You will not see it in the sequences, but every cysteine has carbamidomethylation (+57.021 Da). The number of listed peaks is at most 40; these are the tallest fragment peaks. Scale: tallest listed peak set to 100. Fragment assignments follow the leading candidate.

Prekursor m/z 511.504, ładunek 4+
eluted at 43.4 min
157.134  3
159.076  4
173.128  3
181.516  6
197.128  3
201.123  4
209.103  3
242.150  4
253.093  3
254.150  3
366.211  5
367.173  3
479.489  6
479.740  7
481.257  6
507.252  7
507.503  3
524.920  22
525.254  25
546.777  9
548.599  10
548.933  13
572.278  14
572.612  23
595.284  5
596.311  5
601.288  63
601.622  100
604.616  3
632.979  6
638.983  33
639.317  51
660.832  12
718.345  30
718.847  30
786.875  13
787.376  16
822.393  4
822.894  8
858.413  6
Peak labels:
ion	m/z
y16^3 13C	601.622
y16^3	601.288
y17^3 13C	639.317
y17^3	638.983
y12^2 13C	718.847
y12^2	718.345
y13^3 13C	525.254
y15^3 13C	572.612
y13^3	524.920
y13^2 13C	787.376
y15^3	572.278
y13^2	786.875
y14^3 13C	548.933
y11^2	660.832
y14^3	548.599
y9^2	546.777
y14^2 13C	822.894
y17^4 13C	479.740
prec-17^4	507.252
y8^2	481.257
y17^4	479.489
y10^2	596.311
y6^2	366.211
b3	242.150
y14^2	822.393
int SA	159.076
int LS	201.123
int AH	209.103
int SAAH	367.173
int LS-28	173.128
int HD	253.093
prec-17^4 13C	507.503
Assignment: GALSAAHDEVMTEAERLSR (secure, 99%)
Elemental formula: C83H139N27O31S | Theoretical neutral mass: 2041.9851 Da | Cleavages seen: 11 of 18 | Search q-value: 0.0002 | From protein: Uncharacterized protein (CHLRE_12g531800v5, A8IVW2) | Residues: 318-336 | Precursor neutral mass: 2041.987 Da

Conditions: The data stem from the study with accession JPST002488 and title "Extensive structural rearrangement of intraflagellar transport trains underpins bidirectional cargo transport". The sample material stems from Chlamydomonas reinhardtii. Protease: trypsin. Spectra were acquired on Orbitrap Eclipse.